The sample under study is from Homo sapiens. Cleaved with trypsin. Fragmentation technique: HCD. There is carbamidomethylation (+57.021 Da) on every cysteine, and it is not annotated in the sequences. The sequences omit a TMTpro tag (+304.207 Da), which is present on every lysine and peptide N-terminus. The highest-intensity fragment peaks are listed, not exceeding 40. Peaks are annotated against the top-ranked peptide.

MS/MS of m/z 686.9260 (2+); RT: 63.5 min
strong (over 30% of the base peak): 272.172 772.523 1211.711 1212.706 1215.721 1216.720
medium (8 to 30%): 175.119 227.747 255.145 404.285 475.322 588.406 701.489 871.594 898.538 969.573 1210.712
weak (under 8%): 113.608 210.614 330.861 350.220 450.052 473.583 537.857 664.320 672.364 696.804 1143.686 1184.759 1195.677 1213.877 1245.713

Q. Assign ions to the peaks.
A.
m/z 175.12: y1
m/z 255.15: y2-17
m/z 272.17: y2
m/z 404.29: b1
m/z 475.32: b2
m/z 588.41: b3
m/z 672.36: y6
m/z 701.49: b4
m/z 772.52: b5
m/z 871.59: b6
m/z 898.54: y8
m/z 969.57: y9

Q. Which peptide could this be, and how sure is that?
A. VALLAVTEPR (high, 99%)